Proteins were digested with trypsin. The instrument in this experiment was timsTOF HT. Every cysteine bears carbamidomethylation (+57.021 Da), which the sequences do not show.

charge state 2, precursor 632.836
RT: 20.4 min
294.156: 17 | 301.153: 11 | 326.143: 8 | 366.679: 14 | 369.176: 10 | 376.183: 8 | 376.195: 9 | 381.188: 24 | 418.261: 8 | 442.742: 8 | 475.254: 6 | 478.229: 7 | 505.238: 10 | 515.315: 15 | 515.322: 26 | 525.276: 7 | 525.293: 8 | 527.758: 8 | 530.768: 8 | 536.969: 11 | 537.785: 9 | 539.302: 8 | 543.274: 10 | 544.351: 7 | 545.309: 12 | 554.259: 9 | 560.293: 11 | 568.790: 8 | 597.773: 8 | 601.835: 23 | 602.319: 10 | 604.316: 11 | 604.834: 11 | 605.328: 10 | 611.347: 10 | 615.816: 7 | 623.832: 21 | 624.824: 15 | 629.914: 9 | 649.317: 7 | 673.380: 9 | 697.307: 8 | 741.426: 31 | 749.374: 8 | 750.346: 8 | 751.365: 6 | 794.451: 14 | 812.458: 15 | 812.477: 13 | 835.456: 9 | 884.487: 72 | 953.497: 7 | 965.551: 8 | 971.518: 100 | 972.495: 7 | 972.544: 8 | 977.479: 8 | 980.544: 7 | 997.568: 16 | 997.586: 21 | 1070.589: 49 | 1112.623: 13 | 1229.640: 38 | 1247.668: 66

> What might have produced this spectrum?
* GHVSPNASPSALK | 99%

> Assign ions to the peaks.
y10 = 971.52; y9 = 884.49; y11 = 1070.59; y5 = 515.32; b4 = 381.19; prec-H2O++ = 623.83; b3 = 294.16; b8-H2O++ = 366.68; y12++ = 604.32; internal PNASPS = 554.26; y7 = 673.38; y9++ = 442.74; y4 = 418.26; b8 = 750.35; y10-H2O = 953.50

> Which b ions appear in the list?
b3, b4 and b8.

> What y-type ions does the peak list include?
y4, y5, y7, y9, y10, y11 and y12.